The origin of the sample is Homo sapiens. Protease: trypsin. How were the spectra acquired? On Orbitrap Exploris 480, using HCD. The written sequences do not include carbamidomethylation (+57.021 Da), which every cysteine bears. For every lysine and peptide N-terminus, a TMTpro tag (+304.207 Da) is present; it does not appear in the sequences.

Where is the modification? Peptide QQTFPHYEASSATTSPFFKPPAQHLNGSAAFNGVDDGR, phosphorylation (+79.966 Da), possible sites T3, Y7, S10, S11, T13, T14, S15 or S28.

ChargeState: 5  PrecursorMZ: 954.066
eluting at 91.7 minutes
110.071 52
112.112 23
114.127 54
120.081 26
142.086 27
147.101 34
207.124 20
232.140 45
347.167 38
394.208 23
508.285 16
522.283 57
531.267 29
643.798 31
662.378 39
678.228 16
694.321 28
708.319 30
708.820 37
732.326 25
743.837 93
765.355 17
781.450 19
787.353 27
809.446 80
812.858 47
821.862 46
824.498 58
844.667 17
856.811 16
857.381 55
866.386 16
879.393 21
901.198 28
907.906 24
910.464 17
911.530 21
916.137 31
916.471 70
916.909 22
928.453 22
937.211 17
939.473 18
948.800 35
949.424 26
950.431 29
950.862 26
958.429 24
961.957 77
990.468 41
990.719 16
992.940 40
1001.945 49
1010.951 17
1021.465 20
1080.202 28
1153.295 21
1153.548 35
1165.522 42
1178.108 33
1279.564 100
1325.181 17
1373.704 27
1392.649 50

The modification is placed on Y7, which gives QQTFPHY(+79.97)EASSATTSPFFKPPAQHLNGSAAFNGVDDGR. It is Y7, and not S10, that fits b7++ at 643.798, b8++ at 708.319 and b9++ at 743.837. Agreement with b6++ at 522.283, b3+ at 662.378 and b4+ at 809.446 is found for Y7 but not for T3. When tested against b7++ at 643.798, b8++ at 708.319 and b9++ at 743.837, the placement at Y7 holds and the placement at S11 does not.

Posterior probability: 99%
Assigned peaks:
232.140: y2+
347.167: y3+
732.326: y7+
879.393: y8+
950.431: y9+
1021.465: y10+
1165.522: y12+
1279.564: y13+
1392.649: y14+
765.355: y15++
961.957: y19++
1178.108: y20++
1325.181: y22++
1373.704: y23++
916.137: y23+++
662.378: b3+
809.446: b4+
522.283: b6++
643.798: b7++
708.319: b8++
743.837: b9++
787.353: b10++
866.386: b12++
916.909: b13++
1010.951: b15++
948.800: b19+++
821.862: b11-H2O++
857.381: b12-H2O++
907.906: b13-H2O++
958.429: b14-H2O++
1001.945: b15-H2O++
781.450: a4+
394.208: int. PPAQ
531.267: int. PPAQH
678.228: int. PHY(+79.97)EA
824.498: int. PFFK
110.071: immonium H
120.081: immonium F
708.820: b8++ isotope
916.471: y23+++ isotope